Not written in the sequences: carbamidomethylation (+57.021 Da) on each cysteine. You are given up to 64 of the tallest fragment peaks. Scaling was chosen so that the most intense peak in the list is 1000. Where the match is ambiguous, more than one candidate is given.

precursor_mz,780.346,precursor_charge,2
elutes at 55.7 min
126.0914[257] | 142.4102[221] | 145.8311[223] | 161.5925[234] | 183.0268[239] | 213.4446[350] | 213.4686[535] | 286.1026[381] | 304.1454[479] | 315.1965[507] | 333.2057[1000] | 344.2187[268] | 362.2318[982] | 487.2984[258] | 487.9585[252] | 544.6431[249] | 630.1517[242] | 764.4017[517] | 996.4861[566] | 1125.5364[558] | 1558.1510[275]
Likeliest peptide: DSTMETMNYAQIR (probable, 90%)
Modified residues: none; Molecular formula: C63H102N18O24S2; Theoretical neutral mass: 1558.6756 Da; Matched intensity: 27%; Residues the ladder does not order: D1-M4, T6-M7, N8-Y9, A10-R13
Fragment assignments: 487.30 = y4, 764.40 = y6, 996.49 = y8, 1125.54 = y9, 286.10 = b3-18

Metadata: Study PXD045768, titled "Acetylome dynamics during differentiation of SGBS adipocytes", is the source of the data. Taxonomy: Homo sapiens. Sample details: strain: SGBS; material: differentiating adipocytes (cells); treatment: adipogenic differentiation; extract: acetyl-lysine immunoaffinity enriched peptides. Digestion of the proteins employed trypsin. Instrument used: Q Exactive HF.